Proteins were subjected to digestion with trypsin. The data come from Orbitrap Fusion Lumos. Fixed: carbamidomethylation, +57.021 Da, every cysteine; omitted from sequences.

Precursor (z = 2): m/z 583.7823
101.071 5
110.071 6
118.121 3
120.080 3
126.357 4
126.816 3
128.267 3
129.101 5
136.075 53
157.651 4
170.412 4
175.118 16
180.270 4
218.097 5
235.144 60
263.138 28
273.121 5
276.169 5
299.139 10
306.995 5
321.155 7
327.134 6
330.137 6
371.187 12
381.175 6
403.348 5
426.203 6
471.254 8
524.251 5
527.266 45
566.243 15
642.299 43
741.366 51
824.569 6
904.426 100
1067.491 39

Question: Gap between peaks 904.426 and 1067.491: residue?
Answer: The gap comes to 163.065. The residue that fits is tyrosine (Y), residue mass 163.063.

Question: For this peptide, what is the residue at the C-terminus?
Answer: Arginine, R.

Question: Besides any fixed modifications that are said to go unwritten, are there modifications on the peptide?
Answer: No modifications to list.

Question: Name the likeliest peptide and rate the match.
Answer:
1. VYYVDHNTR (0.99)

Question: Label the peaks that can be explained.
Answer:
  175.118 y1 +R
  276.169 y2 +T
  527.266 y4 +HN
  642.299 y5 +D
  741.366 y6 +V
  371.187 y6^2
  904.426 y7 +Y
  1067.491 y8 +Y
  263.138 b2 +VY
  426.203 b3 +Y
  235.144 a2
  299.139 YY-28 internal
  327.134 YY internal
  110.071 imm(H)
  136.075 imm(Y)